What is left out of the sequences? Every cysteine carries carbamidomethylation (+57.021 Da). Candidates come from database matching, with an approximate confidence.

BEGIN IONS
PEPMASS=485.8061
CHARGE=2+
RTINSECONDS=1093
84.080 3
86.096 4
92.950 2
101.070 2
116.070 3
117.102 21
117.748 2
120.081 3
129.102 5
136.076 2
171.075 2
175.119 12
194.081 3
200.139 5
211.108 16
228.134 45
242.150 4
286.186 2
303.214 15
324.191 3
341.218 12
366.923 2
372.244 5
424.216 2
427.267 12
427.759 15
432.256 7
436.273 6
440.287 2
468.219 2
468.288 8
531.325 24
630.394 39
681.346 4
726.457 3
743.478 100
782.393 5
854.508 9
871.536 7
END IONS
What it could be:
  VQLVVEKR, 0.99
Theoretical neutral mass: 969.5971 Da | Mass error: +0.5 ppm | Protein: Eukaryotic translation initiation factor 3 subunit C (TGME49_294620, S8GL66) | Position in protein: 319-326 | Measured neutral mass: 969.598 Da | Order taken from the database: none
Identified fragments: y1 = 175.12; y2 = 303.21; y3 = 432.26; y4 = 531.33; y5 = 630.39; y6 = 743.48; y6++ = 372.24; y7 = 871.54; y7++ = 436.27; b2 = 228.13; b3 = 341.22; b4 = 440.29; y2-NH3 = 286.19; y6-NH3 = 726.46; y7-NH3 = 854.51; y7-H2O++ = 427.27; y7-NH3++ = 427.76; b2-NH3 = 211.11; b3-NH3 = 324.19; a2 = 200.14; internal-QL = 242.15; imm K-NH3 = 84.08; imm L/I = 86.10; imm Q = 101.07

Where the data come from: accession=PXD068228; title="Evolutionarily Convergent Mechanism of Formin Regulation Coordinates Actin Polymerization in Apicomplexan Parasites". The sample was taken from Toxoplasma gondii ME49. Sample conditions: strain: ME49; extract: in-gel tryptic digest. Digest: trypsin. For these measurements the instrument was Orbitrap Eclipse.